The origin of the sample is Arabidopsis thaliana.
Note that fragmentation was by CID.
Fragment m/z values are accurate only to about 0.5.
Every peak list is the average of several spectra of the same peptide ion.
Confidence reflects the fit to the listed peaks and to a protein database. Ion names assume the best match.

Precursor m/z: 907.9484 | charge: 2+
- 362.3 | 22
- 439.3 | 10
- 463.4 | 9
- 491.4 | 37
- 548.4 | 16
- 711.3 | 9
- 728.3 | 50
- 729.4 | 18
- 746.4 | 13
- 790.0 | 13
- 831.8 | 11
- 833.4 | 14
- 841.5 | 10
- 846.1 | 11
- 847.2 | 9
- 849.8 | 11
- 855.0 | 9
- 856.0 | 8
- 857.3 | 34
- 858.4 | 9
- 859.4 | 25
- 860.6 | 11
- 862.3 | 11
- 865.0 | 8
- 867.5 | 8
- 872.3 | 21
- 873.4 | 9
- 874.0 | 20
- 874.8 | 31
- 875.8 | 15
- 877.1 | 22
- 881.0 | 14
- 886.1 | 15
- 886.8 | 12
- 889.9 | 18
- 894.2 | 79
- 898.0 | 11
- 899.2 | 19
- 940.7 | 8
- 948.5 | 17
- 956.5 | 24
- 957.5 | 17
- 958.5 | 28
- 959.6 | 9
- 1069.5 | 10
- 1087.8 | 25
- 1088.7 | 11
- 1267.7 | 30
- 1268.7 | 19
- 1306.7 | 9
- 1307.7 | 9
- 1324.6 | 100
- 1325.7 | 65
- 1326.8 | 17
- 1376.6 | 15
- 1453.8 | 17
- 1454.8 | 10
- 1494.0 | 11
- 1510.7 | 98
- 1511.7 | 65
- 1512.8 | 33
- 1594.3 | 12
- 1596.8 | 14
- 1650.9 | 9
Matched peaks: 362.3 b1, 439.3 y3, 463.4 a2, 491.4 b2, 548.4 b3, 711.3 y5-NH3, 728.3 y5, 729.4 y5 isotope, 746.4 b5, 841.5 b6-H2O, 857.3 y6, 858.4 y6 isotope, 859.4 b6, 860.6 b6 isotope, 899.2 parent-H2O 2+, 940.7 b7-H2O, 956.5 y7, 957.5 y7 isotope, 958.5 b7, 959.6 b7 isotope, 1069.5 y8, 1087.8 b8, 1088.7 b8 isotope, 1267.7 y10, 1268.7 y10 isotope, 1306.7 y11-H2O, 1307.7 y11-NH3, 1324.6 y11, 1325.7 y11 isotope, 1376.6 b10, 1453.8 y12, 1454.8 y12 isotope
Assignment: [+304.2054]-GEGPTLVEC[+57.0215]ETYR
Match probability: 0.99
Modified residues: an iTRAQ 8-plex tag on the N-terminus and carbamidomethylation on C9
Chemical formula: C70[13C]7H123N20[15N]O27S
Bonds covered: 8 of 12
From protein: Pyruvate dehydrogenase E1 component subunit alpha-3, chloroplastic (PDH-E1 ALPHA, O24457)
Position in protein: 309-321
Taxon: Arabidopsis thaliana
Stretches of unproven order: P4-T5, C9-E10, T11-R13